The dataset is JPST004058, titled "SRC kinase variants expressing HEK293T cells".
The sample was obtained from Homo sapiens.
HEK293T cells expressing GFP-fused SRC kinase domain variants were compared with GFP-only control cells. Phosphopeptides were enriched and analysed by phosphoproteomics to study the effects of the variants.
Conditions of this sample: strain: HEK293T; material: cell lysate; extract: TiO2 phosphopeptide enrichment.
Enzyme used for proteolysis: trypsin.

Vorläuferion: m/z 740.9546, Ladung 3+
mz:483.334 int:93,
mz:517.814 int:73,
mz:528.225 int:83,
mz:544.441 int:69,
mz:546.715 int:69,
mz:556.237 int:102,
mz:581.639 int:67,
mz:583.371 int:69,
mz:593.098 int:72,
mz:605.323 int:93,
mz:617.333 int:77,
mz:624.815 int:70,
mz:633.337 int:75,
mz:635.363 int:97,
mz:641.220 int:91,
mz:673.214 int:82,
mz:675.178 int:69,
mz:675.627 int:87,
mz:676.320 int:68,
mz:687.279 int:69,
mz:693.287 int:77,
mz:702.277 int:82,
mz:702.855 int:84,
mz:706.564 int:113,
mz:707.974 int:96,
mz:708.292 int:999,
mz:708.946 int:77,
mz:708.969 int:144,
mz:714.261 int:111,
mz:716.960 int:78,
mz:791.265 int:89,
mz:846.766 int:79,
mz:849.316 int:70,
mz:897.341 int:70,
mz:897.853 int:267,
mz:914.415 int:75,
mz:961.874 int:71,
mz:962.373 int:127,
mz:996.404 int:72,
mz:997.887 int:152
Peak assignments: precursor-H3PO4+++ at 708.292, b15++ iso1 at 962.373, b12++ at 791.265, b8++ at 528.225, b15++ at 961.874, b14++ at 897.341
Best hit: SKHEEEEWT(ph)DDDLVES(ph)L [0.60] or S(ph)KHEEEEWTDDDLVES(ph)L [0.25]
Species: Homo sapiens